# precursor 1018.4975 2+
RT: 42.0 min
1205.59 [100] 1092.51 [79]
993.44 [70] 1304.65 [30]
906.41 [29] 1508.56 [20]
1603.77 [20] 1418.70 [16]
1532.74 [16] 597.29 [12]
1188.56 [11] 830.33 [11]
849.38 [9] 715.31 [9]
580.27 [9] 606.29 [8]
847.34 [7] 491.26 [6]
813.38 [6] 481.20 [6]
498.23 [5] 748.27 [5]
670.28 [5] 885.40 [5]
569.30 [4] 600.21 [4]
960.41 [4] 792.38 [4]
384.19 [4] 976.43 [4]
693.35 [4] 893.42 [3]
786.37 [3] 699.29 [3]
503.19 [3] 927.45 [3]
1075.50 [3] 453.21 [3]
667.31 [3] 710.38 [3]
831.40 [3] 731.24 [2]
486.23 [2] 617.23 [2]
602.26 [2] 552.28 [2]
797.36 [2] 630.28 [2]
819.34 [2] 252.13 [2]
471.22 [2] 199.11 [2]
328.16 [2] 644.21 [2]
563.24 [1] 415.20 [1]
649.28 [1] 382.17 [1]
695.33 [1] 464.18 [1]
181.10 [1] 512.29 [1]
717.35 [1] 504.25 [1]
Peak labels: int(PT-H2O) (181.10) | int(PT) (199.11) | int(NNV) (328.16) | int(PTAN) (384.19) | b(4)-H2O (415.20) | b(5)-H2O (486.23) | y(4) (491.26) | int(PTANN) (498.23) | b(5) (504.25) | int(PTANNV) (597.29) | y(5) (606.29) | b(7)-NH3 (715.31) | y(6) (792.38) | b(8)-H2O (813.38) | b(8) (831.40) | y(7) (849.38) | y(8) (906.41) | b(9)-NH3 (927.45) | y(9)-NH3 (976.43) | y(9) (993.44) | y(10)-NH3 (1075.50) | y(10) (1092.51) | y(11)-NH3 (1188.56) | y(11) (1205.59) | y(12) (1304.65) | y(13) (1418.70) | y(14) (1532.74) | y(15) (1603.77)
Possible identities:
1. FSPTANNVIVSGGWDNMVK, probability 99%
PTMs: none | Molecular formula: C90H138N24O28S | Theoretical neutral mass: 2034.9833 Da | Bonds covered: 12 of 18 | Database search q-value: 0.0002 | Source protein: Guanine nucleotide-binding protein subunit beta-like protein (PPAR00522_LOCUS1000, A0A7S0UK89) | Observed mass: 2034.980 Da

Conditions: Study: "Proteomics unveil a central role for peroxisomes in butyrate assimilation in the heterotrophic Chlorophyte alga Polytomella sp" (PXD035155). The sample derives from Polytomella sp. SAG 198.80. Proteins were proteolysed with trypsin. What were the spectra measured on? Q Exactive HF.